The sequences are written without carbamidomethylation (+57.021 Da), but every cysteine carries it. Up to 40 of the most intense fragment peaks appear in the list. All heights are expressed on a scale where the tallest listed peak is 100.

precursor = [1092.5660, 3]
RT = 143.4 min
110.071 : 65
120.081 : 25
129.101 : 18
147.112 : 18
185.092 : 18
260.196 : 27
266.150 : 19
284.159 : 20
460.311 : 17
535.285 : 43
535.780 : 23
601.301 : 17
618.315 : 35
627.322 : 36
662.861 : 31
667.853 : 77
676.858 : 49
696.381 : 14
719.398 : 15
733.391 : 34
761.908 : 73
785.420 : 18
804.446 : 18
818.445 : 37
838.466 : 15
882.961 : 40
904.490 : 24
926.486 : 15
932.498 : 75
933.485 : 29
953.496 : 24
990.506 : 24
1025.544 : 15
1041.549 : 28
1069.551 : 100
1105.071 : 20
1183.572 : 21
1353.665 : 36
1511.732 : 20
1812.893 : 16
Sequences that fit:
1. FRAPEALFHPSVLGLESAGIDETTYNSILK: 99%
Modifications: none
Molecular formula: C149H231N37O46
Calculated monoisotopic mass: 3274.6874 Da
Mass error: -3.4 ppm
Intensity explained: 82%
Backbone bonds with an ion: 18 of 29
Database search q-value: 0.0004
Precursor neutral mass: 3274.676 Da
Residues the ladder does not order: F1-E5, A6-L7, P10-S11, D21-T23, T24-N26, S27-I28
Assigned peaks:
1069.551	b9
667.853	b12-18^2
932.498	b8
761.908	b14^2
110.071	imm(H)
676.858	b12^2
535.285	b9^2
882.961	b16^2
818.445	b15^2
1353.665	y12
627.322	b11^2
618.315	b11-18^2
733.391	b13^2
260.196	y2
120.081	imm(F)
953.496	b18-17^2
990.506	b19^2
1183.572	y10
1511.732	y14
284.159	PSV internal
266.150	PSV-18 internal
185.092	PS internal
147.112	y1
785.420	b7
129.101	y1-18
601.301	b5
460.311	y4
838.466	y7
926.486	b17^2
719.398	y6-18

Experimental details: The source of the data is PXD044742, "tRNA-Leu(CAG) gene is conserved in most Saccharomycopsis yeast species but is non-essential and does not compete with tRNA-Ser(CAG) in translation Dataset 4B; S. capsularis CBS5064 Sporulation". Sample organism: Saccharomycopsis capsularis. Sample details: strain: CBS 5064; material: cells; treatment: sporulation conditions; medium: YM agar; time: 24 days at 25 °C. Enzyme: trypsin. The mass spectrometer used was Q Exactive, with HCD as the fragmentation method.